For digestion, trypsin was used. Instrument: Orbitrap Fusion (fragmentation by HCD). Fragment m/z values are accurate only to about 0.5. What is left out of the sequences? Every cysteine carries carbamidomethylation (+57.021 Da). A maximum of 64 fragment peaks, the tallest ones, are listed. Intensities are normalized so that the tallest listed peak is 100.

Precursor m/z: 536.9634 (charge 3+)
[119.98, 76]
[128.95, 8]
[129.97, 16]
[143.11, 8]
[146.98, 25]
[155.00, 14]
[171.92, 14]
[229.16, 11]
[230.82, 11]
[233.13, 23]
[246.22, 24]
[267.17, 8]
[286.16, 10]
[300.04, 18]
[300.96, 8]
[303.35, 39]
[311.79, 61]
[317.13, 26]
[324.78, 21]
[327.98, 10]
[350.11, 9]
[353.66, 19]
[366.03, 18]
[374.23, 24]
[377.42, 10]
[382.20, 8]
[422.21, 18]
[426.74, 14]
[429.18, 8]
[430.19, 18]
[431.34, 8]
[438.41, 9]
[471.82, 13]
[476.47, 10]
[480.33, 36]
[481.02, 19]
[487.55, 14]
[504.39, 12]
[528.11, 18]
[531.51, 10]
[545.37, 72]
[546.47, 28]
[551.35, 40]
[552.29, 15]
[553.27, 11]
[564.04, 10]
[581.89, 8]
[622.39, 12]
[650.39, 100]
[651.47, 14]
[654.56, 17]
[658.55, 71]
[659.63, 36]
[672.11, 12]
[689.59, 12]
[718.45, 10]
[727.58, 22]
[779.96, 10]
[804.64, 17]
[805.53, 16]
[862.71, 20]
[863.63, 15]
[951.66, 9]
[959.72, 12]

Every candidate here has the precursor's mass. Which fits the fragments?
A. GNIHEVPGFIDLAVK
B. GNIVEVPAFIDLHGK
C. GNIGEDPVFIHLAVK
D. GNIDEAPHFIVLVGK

(A)
Matched b and y ions: 19 for A, 3 for B, 5 for C and 3 for D.

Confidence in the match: almost certain, 99%
Matched peaks:
119.98: imm(F)
143.11: b3 2+
146.98: y1
155.00: b2-NH3
171.92: b2
229.16: y2-NH3
246.22: y2
267.17: b3-H2O
317.13: y3
374.23: b7 2+
422.21: b4
430.19: y4
476.47: b9 2+
480.33: y9 2+
545.37: y5
546.47: y5 M+1
551.35: b5
552.29: b5 M+1
650.39: b6
651.47: b6 M+1
658.55: y6
659.63: y6 M+1
862.71: y8
951.66: b9
959.72: y9